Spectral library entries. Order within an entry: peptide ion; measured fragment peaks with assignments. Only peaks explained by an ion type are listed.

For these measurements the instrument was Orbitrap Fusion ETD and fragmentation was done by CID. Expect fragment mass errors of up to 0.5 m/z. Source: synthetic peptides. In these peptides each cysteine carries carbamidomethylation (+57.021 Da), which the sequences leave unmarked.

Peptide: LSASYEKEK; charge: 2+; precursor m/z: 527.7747
```text
- 183.12,8 "b2-H2O"
- 201.23,12 "b2"
- 254.22,10 "b3-H2O"
- 276.13,4 "y2"
- 341.25,4 "b4-H2O"
- 386.25,4 "y3-H2O"
- 392.22,3 "y6²⁺"
- 404.30,16 "y3"
- 405.28,3 "y3 13C"
- 427.86,71 "y7²⁺"
- 462.41,11 "y8-H2O²⁺"
- 471.40,83 "y8²⁺"
- 515.27,7 "y4-H2O"
- 518.70,100 "precursor-H2O²⁺"
- 533.36,4 "y4"
- 633.35,5 "b6-H2O"
- 651.39,5 "b6"
- 696.42,22 "y5"
- 697.42,8 "y5 13C"
- 765.50,3 "y6-H2O"
- 783.43,42 "y6"
- 784.42,13 "y6 13C"
- 836.47,7 "y7-H2O"
- 854.44,58 "y7"
- 855.42,17 "y7 13C"
- 890.42,5 "b8-H2O"
- 908.48,17 "b8"
- 909.43,6 "b8 13C"
- 941.47,17 "y8"
- 942.38,8 "y8 13C"
```
Estimated probability: 0.99